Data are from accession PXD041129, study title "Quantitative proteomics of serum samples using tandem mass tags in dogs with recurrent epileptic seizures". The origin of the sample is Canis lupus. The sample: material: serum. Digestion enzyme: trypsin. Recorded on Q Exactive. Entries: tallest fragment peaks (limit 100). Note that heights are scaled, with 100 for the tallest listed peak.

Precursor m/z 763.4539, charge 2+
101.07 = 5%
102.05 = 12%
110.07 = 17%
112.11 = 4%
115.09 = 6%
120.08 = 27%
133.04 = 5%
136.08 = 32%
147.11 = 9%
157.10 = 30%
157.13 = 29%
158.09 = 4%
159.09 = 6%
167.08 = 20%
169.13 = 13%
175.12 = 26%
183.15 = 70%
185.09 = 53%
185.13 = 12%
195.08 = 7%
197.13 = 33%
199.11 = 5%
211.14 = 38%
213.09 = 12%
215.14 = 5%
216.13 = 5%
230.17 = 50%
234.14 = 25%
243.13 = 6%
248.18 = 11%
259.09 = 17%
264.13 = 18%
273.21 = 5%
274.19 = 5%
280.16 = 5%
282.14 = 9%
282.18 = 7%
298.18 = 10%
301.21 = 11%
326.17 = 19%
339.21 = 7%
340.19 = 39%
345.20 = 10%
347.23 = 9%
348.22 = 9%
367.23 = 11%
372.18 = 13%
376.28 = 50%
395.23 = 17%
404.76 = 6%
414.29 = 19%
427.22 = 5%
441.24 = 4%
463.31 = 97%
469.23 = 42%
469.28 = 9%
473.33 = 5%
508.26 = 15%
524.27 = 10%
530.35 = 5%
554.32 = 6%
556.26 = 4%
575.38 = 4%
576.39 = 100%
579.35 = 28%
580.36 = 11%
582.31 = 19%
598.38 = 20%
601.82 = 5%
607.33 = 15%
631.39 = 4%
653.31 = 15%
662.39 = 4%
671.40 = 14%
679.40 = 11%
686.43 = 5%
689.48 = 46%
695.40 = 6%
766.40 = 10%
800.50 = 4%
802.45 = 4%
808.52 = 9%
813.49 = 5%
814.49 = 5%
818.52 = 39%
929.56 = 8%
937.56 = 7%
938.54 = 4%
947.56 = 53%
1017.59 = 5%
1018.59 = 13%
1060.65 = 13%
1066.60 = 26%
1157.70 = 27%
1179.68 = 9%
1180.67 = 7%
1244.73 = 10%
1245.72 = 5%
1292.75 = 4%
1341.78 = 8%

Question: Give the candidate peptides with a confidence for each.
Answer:
#1 ALPSPIEEIISK[TMT6plex] | 0.99

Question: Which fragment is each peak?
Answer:
576.39: y3+
463.31: y2+
947.56: y6+
376.28: y1+
230.17: cleaved tag
689.48: y4+
469.23: int PIEE
818.52: y5+
340.19: int PIE
157.13: a2+
579.35: b6+
1157.70: y8+
582.31: int PIEEI
264.13: int PSP-H2O
395.23: int LPSP
653.31: int PSPIEE
671.40: y10++
1060.65: y7+
372.18: int IEE
185.13: b2+
102.05: E immonium
524.27: int PSPIE
298.18: int LPS
1244.73: y9+
282.14: int PSP
929.56: y6-H2O+
1341.78: y10+
282.18: b3+
695.40: int PIEEII
280.16: int LPS-H2O
427.22: int SPIE
662.39: y10-H2O++
800.50: y5-H2O+

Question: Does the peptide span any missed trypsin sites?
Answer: None present.